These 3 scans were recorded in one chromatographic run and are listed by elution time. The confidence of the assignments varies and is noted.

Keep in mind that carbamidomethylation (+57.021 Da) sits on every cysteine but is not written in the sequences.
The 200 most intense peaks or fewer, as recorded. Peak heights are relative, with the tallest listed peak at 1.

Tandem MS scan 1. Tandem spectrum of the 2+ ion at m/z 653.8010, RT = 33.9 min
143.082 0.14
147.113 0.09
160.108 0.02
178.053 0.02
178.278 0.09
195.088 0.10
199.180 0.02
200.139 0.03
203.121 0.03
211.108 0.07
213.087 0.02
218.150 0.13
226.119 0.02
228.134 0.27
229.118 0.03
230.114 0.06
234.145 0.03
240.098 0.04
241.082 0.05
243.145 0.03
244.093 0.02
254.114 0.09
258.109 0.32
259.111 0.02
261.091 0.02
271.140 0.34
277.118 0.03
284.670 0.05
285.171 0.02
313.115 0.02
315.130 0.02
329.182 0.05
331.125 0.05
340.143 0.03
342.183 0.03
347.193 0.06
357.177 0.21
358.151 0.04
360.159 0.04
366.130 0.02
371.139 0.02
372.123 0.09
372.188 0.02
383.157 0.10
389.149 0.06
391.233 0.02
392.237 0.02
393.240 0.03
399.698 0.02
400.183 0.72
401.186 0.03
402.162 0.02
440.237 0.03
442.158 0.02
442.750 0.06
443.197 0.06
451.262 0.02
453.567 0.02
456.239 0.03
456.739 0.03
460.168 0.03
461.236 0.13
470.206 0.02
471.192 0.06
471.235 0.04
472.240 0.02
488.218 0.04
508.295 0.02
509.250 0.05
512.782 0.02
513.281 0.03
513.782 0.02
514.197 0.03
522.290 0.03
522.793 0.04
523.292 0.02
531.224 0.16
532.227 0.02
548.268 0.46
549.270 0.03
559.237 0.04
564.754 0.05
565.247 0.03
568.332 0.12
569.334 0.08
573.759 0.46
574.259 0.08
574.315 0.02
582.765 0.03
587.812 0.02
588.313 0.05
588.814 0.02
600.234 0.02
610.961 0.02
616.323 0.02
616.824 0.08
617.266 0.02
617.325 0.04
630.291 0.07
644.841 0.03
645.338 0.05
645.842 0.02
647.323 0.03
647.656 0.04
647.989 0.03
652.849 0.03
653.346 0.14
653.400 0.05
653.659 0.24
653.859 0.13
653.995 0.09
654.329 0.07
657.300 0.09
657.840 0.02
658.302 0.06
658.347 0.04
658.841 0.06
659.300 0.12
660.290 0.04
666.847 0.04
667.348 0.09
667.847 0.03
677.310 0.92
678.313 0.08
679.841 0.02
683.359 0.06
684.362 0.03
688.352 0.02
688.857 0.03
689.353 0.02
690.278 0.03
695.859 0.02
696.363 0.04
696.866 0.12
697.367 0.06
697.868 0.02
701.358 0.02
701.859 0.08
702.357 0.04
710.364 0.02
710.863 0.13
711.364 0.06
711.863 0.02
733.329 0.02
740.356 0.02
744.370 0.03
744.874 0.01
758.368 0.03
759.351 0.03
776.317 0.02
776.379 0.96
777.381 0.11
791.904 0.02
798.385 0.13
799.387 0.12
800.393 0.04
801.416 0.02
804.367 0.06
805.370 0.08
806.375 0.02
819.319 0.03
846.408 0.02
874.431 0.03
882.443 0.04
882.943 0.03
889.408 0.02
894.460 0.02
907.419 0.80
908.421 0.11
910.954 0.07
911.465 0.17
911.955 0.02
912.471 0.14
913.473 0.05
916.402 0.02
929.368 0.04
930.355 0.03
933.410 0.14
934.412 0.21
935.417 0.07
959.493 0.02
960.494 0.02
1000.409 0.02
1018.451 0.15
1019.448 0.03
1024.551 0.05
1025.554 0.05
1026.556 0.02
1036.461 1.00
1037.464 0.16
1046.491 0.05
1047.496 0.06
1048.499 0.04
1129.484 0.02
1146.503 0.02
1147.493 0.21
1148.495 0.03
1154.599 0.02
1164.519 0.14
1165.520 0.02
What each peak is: y1 (147.113); y2 (218.150); y3 (347.193); y4 (461.236); y5 (548.268); y6 (677.310); y7 (776.379); y8 (907.419); y9 (1036.461); y10 (1164.519); y10(2+) (582.765); b1 (143.082); b2 (271.140); b3 (400.183); b4 (531.224); b5 (630.291); y2-H2O (200.139); y3-H2O (329.182); y6-H2O (659.300); y6-NH3 (660.290); y7-H2O (758.368); y7-NH3 (759.351); y8-H2O (889.408); y9-H2O (1018.451); y10-H2O (1146.503); y10-NH3 (1147.493); y10-H2O(2+) (573.759); b2-NH3 (254.114); b3-NH3 (383.157); b4-NH3 (514.197); a2 (243.145); a3 (372.188); VE-H2O internal (211.108); VE internal (229.118); QE-CO internal (230.114); QE-H2O internal (240.098); NE internal (244.093); QE internal (258.109); EM internal (261.091); ESN-H2O internal (313.115); NEA internal (315.130); ESN internal (331.125); EMV internal (360.159); QEM-H2O internal (371.139); QEM internal (389.149); SNEA internal (402.162); ESNE internal (460.168); QEMV internal (488.218); QE internal+i (259.111); b3+i (401.186); b4+i (532.227); y5+i (549.270); y10-H2O(2+)+i (574.259); y6+i (678.313); y7+i (777.381); y8+i (908.421); y9-H2O+i (1019.448); y9+i (1037.464); y10-NH3+i (1148.495); y10+i (1165.520)
Top candidate: [+43.0058]-VQEMVESNEAK [highly likely, 85%]
Elemental formula: C52H87N15O22S; Calculated monoisotopic mass: 1305.5871 Da; Backbone bonds with an ion: 10 of 10

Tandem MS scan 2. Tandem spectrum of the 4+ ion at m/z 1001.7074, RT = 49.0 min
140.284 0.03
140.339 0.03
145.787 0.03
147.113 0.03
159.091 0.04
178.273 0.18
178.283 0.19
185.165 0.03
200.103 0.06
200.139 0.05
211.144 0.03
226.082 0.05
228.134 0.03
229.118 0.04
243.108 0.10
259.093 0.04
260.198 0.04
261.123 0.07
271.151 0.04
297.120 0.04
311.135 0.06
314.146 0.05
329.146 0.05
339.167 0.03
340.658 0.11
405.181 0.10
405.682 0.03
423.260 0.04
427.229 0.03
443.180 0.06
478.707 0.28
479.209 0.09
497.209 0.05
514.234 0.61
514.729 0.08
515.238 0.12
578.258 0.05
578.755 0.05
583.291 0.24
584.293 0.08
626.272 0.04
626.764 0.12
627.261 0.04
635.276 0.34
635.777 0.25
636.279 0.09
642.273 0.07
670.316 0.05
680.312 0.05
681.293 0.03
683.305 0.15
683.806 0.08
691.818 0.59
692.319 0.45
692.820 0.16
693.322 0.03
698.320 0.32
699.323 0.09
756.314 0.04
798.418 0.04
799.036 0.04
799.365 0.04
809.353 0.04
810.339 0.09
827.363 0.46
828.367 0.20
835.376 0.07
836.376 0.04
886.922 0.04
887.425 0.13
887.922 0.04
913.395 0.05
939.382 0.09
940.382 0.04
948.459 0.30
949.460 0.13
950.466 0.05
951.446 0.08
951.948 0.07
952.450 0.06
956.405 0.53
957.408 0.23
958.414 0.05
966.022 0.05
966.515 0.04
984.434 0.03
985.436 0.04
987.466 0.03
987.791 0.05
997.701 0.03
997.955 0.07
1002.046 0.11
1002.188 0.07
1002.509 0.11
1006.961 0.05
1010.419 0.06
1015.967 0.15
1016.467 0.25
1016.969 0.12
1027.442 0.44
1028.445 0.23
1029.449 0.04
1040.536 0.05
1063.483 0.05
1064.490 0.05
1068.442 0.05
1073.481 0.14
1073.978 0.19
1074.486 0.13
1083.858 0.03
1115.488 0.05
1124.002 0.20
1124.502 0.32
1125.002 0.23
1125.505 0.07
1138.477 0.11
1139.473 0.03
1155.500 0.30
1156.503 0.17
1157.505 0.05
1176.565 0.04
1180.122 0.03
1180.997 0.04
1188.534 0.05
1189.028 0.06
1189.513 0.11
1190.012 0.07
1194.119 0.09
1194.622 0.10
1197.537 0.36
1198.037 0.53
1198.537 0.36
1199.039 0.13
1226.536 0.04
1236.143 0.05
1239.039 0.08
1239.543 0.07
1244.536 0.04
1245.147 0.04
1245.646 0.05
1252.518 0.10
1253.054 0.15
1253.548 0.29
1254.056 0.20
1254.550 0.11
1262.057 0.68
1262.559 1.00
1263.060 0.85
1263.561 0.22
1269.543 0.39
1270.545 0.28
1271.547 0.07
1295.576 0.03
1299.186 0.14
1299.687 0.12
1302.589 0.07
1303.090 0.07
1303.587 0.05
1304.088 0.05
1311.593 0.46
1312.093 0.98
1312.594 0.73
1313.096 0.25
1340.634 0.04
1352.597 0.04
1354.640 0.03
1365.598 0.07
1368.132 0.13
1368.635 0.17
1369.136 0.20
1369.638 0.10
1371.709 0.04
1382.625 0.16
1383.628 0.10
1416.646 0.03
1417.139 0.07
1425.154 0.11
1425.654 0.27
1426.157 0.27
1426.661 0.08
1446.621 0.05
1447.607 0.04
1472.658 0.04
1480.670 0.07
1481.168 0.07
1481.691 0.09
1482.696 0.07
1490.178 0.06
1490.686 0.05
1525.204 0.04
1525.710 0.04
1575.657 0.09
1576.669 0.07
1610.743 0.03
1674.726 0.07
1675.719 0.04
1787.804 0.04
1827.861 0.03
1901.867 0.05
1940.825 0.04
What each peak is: y1 (147.113); y2 (260.198); y3 (423.260); y4 (583.291); y6 (835.376); y7 (948.459); y8 (1063.483); y9 (1176.565); y10(2+) (670.316); y14(2+) (886.922); y15 (1901.867); y15(2+) (951.446); y16(2+) (1015.967); y17(2+) (1073.481); y18(2+) (1124.002); y19(2+) (1197.537); y20(2+) (1262.057); y21(2+) (1311.593); y22(2+) (1368.132); y23(2+) (1425.154); b2 (271.151); b4 (514.234); b6 (698.320); b7 (827.363); b8 (956.405); b8(2+) (478.707); b9 (1027.442); b10 (1155.500); b10(2+) (578.258); b11 (1269.543); b11(2+) (635.276); b12 (1382.625); b12(2+) (691.818); b13 (1481.691); b14 (1610.743); b21(2+) (1226.536); y16-H2O(2+) (1006.961); y18-NH3(2+) (1115.488); y19-H2O(2+) (1188.534); y20-H2O(2+) (1253.054); y20-NH3(2+) (1253.548); y21-H2O(2+) (1302.589); y23-NH3(2+) (1416.646); y24-NH3(2+) (1480.670); b4-NH3 (497.209); b6-H2O (680.312); b6-NH3 (681.293); b6-H2O(2+) (340.658); b7-H2O (809.353); b7-NH3 (810.339); b7-H2O(2+) (405.181); b8-NH3 (939.382); b9-NH3 (1010.419); b10-NH3 (1138.477); b11-NH3 (1252.518); b11-H2O(2+) (626.272); b11-NH3(2+) (626.764); b12-NH3 (1365.598); b12-NH3(2+) (683.305); a7 (799.365); a12 (1354.640); AQ internal (200.103); NL-CO internal (200.139); NL internal (228.134); VE internal (229.118); QN internal (243.108); EE internal (259.093); EAQ-H2O internal (311.135); AQN internal (314.146); EAQ internal (329.146); AQNL internal (427.229); PSEEAQ internal (642.273); b7-H2O(2+)+i (405.682); b8(2+)+i (479.209); b4+i (515.238); b10(2+)+i (578.755); y4+i (584.293); b11-NH3(2+)+i (627.261); b11(2+)+i (635.777); b11(2+)+2i (636.279); b12-NH3(2+)+i (683.806); b12(2+)+i (692.319); b12(2+)+2i (692.820); b12(2+)+3i (693.322); b6+i (699.323); b7+i (828.367); y6+i (836.376); b8-NH3+i (940.382); y7+i (949.460); y7+2i (950.466); y15(2+)+i (951.948); y15(2+)+2i (952.450); b8+i (957.408); b8+2i (958.414); y16(2+)+i (1016.467); y16(2+)+2i (1016.969); b9+i (1028.445); b9+2i (1029.449); y8+i (1064.490); y17(2+)+i (1073.978); y17(2+)+2i (1074.486); y18(2+)+i (1124.502); y18(2+)+2i (1125.002); y18(2+)+3i (1125.505); b10-NH3+i (1139.473); b10+i (1156.503); b10+2i (1157.505); y19-H2O(2+)+i (1189.028); y19(2+)+i (1198.037); y19(2+)+2i (1198.537); y19(2+)+3i (1199.039); y20-NH3(2+)+i (1254.056); y20-NH3(2+)+2i (1254.550); y20(2+)+i (1262.559); y20(2+)+2i (1263.060); y20(2+)+3i (1263.561); b11+i (1270.545); b11+2i (1271.547); y21-H2O(2+)+i (1303.090); y21-H2O(2+)+2i (1303.587); y21-H2O(2+)+3i (1304.088); y21(2+)+i (1312.093); y21(2+)+2i (1312.594); y21(2+)+3i (1313.096); y22(2+)+i (1368.635); y22(2+)+2i (1369.136); y22(2+)+3i (1369.638); b12+i (1383.628); y23-NH3(2+)+i (1417.139); y23(2+)+i (1425.654); y23(2+)+2i (1426.157); y23(2+)+3i (1426.661); y24-NH3(2+)+i (1481.168); b13+i (1482.696)
Top candidate: [+43.0058]-ARENPSEEAQNLVEFTDEEGYGRYLDLHDCYLK [more likely than not, 75%]

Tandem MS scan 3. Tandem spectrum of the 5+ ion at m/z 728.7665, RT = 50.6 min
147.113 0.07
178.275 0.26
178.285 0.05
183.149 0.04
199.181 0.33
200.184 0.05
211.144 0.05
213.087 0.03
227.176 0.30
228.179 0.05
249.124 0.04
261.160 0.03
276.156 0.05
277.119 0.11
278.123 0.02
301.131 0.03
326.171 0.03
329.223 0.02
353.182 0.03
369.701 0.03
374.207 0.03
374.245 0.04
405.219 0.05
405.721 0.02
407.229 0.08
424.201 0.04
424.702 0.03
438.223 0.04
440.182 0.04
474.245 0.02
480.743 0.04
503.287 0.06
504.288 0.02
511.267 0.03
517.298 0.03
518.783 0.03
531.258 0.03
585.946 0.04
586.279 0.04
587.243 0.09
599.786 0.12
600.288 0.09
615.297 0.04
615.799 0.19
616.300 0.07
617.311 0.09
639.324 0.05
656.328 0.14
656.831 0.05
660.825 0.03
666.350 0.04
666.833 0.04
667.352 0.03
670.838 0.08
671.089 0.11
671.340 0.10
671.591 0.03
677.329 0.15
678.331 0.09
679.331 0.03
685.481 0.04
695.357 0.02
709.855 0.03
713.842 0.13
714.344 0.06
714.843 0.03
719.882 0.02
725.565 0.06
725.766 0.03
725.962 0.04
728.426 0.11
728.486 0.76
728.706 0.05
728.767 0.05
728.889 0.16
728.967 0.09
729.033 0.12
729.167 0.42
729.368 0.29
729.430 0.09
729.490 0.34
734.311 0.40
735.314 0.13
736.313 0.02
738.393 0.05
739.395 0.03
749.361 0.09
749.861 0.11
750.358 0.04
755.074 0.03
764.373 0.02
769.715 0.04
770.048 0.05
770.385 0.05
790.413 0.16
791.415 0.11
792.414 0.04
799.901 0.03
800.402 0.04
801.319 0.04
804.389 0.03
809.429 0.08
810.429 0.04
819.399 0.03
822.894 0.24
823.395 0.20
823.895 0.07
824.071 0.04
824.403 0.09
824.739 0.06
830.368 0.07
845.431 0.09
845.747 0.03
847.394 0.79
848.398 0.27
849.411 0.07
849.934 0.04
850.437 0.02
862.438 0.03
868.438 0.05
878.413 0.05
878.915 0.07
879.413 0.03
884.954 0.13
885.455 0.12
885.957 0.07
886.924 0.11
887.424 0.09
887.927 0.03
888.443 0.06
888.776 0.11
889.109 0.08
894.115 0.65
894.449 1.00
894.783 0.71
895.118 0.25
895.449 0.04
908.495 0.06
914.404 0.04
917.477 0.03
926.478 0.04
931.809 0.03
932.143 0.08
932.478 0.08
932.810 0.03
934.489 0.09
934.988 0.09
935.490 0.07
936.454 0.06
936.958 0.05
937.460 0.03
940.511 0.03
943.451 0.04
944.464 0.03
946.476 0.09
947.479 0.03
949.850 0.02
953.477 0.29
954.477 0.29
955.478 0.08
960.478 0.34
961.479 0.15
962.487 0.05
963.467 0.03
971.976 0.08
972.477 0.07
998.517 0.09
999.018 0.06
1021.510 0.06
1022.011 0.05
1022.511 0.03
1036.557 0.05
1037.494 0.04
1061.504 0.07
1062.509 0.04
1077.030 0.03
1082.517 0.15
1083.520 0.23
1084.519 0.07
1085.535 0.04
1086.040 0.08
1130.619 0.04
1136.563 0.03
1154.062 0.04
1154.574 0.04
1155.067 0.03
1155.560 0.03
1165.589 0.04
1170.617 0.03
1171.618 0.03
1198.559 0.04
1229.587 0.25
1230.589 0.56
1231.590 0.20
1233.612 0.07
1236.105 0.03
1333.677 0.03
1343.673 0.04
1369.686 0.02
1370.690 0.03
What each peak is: -
Top candidate: unknown

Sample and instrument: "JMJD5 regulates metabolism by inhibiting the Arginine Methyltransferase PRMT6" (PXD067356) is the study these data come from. The study covers Homo sapiens and Mus musculus. The sample: genotype: JMJD5 wild type. Peptides were generated by digestion with trypsin. MS/MS on Orbitrap Fusion Lumos, fragmentation by HCD.